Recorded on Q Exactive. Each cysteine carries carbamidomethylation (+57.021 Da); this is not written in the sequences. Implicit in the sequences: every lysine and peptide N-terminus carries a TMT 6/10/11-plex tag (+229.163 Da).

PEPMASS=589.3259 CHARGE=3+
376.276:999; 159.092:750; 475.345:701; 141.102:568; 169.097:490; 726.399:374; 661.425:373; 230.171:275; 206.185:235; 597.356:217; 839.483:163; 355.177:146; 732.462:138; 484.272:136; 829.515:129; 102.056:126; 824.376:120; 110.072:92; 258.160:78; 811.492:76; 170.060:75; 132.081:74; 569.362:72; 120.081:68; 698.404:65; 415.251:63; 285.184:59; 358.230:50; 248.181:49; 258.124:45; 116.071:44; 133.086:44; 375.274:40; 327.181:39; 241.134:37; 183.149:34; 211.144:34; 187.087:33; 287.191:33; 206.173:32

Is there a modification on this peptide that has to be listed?
Yes. To be listed: phosphorylation on S4.

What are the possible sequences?
GAGS[Phospho]LELPAWVK (99%)

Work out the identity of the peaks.
y1 376.276, y2 475.345, y3 661.425, y4 732.462, y5 829.515, b1 287.191, b2 358.230, b3 415.251, b6 824.376, b4-H3PO4 484.272, b5-H3PO4 597.356, b6-H3PO4 726.399, b7-H3PO4 839.483, PA-CO internal 141.102, PA internal 169.097, LP-CO internal 183.149, LP internal 211.144, AW internal 258.124, PAW internal 355.177, E immonium 102.056, W immonium 159.092, intact tag 230.171

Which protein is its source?
Paralemmin-3 (PALM3, A6NDB9), residues 257 to 268.